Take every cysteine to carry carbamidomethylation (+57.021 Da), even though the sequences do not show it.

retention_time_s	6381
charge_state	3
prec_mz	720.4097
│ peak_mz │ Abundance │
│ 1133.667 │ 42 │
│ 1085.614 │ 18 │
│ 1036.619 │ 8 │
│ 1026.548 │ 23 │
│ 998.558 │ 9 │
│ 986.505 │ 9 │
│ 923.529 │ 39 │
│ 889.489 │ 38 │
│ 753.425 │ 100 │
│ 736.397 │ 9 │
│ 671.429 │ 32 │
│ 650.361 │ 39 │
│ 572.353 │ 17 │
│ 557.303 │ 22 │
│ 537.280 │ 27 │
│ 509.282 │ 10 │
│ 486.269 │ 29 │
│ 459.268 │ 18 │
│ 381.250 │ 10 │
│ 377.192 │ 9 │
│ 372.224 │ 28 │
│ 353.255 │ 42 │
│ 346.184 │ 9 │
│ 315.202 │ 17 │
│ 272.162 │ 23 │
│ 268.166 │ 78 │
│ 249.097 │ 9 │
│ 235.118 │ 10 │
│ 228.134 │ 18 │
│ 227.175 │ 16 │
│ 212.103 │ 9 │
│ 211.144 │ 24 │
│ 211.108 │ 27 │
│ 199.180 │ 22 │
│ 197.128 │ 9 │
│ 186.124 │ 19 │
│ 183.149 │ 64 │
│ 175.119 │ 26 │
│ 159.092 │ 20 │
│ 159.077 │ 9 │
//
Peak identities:
- 159.08: b(2)+
- 183.15: internal PL-CO
- 197.13: internal PV
- 211.14: internal PL
- 235.12: internal HP
- 268.17: internal PLG
- 272.16: b(3)+
- 315.20: y(3)+
- 372.22: y(4)+
- 377.19: internal APAH
- 381.25: internal PLGL
- 486.27: y(5)+
- 509.28: a(5)+
- 537.28: b(5)+
- 557.30: y(6)+
- 650.36: b(6)+
- 736.40: y(8)-NH3+
- 753.43: y(8)+
- 889.49: b(9)+
- 923.53: y(10)+
- 998.56: a(10)+
- 1026.55: b(10)+
- 1036.62: y(11)+
- 1133.67: y(12)+
Putative peptide: TGLQHLAPAHPLGLPVANGPAK [high]
Mass error: +2.9 ppm | Intensity explained: 69% | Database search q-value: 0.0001 | Source protein: Diacylglycerol kinase iota (Dgki, D3YWQ0) | Species: Mus musculus | Precursor neutral mass: 2158.207 Da

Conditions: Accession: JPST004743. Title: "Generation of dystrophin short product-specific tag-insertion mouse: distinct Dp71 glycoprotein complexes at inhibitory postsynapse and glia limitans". The sample analysed here came from Mus musculus. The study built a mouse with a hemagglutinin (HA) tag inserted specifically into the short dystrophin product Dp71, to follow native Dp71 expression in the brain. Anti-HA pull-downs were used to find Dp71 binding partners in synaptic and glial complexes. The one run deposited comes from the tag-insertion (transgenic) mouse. The digestion used trypsin. Note that the data were acquired on Q Exactive with HCD fragmentation.